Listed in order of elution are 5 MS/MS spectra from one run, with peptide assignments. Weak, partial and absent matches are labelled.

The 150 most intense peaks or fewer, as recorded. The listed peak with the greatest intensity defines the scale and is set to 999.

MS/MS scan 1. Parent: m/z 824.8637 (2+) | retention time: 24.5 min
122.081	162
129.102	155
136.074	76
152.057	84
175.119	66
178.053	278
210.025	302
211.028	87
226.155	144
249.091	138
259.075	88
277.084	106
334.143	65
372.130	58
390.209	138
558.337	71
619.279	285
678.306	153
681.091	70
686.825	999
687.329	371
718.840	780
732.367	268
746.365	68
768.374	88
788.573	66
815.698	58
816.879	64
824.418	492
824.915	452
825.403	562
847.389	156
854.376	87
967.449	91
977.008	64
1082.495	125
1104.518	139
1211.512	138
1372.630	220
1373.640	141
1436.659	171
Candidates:
1) M(ox)EPGNGSLDLGGDSAGR 90%
Elemental formula: C64H105N21O28S; Matched intensity: 40%; Organism: Homo sapiens
What each peak is: {"175.119": "y1", "249.091": "a2", "259.075": "b2-H2O", "277.084": "b2", "390.209": "y4", "619.279": "y7", "678.306": "y15-NH3²⁺", "686.825": "y15²⁺", "687.329": "y15²⁺ M+1", "732.367": "y8", "847.389": "y9", "1104.518": "y12", "1372.630": "y15", "1373.640": "y15 M+1"}

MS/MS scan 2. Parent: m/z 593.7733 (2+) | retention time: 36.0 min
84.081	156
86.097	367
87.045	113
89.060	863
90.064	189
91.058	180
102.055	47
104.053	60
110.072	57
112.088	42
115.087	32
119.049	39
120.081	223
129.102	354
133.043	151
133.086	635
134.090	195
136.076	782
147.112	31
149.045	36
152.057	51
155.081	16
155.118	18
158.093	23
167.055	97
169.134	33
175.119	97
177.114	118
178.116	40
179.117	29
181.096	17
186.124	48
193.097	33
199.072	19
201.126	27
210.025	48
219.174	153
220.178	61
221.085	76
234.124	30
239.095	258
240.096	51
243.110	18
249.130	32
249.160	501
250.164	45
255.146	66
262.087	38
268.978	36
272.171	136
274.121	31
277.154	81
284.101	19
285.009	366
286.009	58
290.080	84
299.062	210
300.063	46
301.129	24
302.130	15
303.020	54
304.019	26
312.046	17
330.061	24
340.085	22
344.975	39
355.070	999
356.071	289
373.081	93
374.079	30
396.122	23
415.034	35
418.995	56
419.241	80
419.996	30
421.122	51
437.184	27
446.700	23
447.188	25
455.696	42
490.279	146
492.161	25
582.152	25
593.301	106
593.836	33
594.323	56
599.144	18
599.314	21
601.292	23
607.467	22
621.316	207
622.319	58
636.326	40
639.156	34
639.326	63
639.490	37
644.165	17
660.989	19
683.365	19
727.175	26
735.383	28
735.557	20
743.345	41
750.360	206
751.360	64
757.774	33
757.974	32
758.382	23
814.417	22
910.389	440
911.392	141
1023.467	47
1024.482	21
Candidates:
1) YLC(cam)EMAFPR 99%
Elemental formula: C53H79N13O14S2; Matched intensity: 35%; Organism: Homo sapiens
What each peak is: {"86.097": "immonium L/I", "102.055": "immonium E", "104.053": "immonium M", "112.088": "immonium R-NH3", "120.081": "immonium F", "133.043": "immonium C(cam)", "136.076": "immonium Y", "158.093": "y1-NH3", "175.119": "y1", "249.160": "a2", "250.164": "a2 M+1", "255.146": "y2-NH3", "272.171": "y2", "277.154": "b2", "419.241": "y3", "421.122": "int. C(cam)EM", "437.184": "b3", "447.188": "y7-NH3²⁺", "455.696": "y7²⁺", "490.279": "y4", "621.316": "y5", "622.319": "y5 M+1", "750.360": "y6", "751.360": "y6 M+1", "910.389": "y7", "911.392": "y7 M+1", "1023.467": "y8"}

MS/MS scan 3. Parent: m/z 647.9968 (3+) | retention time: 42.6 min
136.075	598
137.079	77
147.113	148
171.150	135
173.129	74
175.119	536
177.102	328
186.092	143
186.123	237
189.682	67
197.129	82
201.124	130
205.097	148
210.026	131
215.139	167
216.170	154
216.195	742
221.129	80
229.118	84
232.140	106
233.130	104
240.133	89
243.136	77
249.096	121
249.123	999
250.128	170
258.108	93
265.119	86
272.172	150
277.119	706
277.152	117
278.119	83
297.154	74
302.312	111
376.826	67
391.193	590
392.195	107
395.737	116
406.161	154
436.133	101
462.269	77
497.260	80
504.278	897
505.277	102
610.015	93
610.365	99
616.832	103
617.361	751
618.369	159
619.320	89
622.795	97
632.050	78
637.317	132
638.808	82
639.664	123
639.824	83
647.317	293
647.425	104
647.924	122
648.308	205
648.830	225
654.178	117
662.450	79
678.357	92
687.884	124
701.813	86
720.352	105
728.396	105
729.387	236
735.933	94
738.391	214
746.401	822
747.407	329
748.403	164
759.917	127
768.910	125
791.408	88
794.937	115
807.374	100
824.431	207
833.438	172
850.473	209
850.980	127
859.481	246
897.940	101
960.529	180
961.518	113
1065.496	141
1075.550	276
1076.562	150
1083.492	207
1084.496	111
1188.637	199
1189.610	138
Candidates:
1) FEEYGKIDTIEIITDR 99%
Elemental formula: C87H136N20O30; Matched intensity: 58%; Organism: Homo sapiens
What each peak is: {"136.075": "immonium Y", "137.079": "immonium Y M+1", "175.119": "y1", "186.123": "int. GK", "197.129": "int. TI-H2O", "201.124": "int. ID-CO", "215.139": "int. TI", "229.118": "int. ID", "249.123": "a2", "250.128": "a2 M+1", "277.119": "b2", "278.119": "b2 M+1", "391.193": "y3", "392.195": "y3 M+1", "406.161": "b3", "462.269": "int. YGKI", "504.278": "y4", "505.277": "y4 M+1", "617.361": "y5", "618.369": "y5 M+1", "728.396": "y6-H2O", "729.387": "y6-NH3", "746.401": "y6", "747.407": "y6 M+1", "759.917": "y13-H2O²⁺", "768.910": "y13²⁺", "824.431": "y14-H2O²⁺", "833.438": "y14²⁺", "859.481": "y7", "897.940": "y15²⁺", "960.529": "y8", "1065.496": "b9-H2O", "1075.550": "y9", "1076.562": "y9 M+1", "1083.492": "b9", "1084.496": "b9 M+1", "1188.637": "y10"}

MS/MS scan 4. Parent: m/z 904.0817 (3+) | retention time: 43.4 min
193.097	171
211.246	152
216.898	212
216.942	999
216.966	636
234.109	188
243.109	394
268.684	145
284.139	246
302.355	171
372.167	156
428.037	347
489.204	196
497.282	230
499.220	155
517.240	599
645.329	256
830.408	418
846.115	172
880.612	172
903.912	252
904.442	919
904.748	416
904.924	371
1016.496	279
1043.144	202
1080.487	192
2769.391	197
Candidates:
1) NQSQGYNQWQQGQFWGQKPWSQ 90%
Elemental formula: C122H164N36O36; Matched intensity: 26%; Organism: Homo sapiens
What each peak is: {"234.109": "y2", "243.109": "b2", "372.167": "int. WGQ", "517.240": "y4", "645.329": "y5", "830.408": "y7", "1016.496": "y8"}

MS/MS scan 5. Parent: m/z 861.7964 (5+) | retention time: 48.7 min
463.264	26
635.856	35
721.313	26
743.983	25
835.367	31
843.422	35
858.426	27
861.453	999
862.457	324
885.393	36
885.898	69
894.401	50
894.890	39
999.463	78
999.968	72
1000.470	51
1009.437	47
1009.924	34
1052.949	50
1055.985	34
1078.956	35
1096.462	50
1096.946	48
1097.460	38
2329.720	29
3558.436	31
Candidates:
1) RSAAEMYGSVTEHPSPSPLLSSSFDLDYDFQRDYYDR picked at isotope +3 55%
What each peak is: {"885.393": "b17-H2O²⁺", "885.898": "b17-NH3²⁺", "894.401": "b17²⁺", "999.463": "b19²⁺", "999.968": "b19²⁺ M+1", "1000.470": "b19²⁺ M+2", "1009.437": "y15²⁺", "1052.949": "y16²⁺", "1096.462": "y17²⁺"}

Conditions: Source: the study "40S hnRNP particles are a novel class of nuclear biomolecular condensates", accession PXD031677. The sample comes from Homo sapiens. The peptides come from proteins digested with trypsin.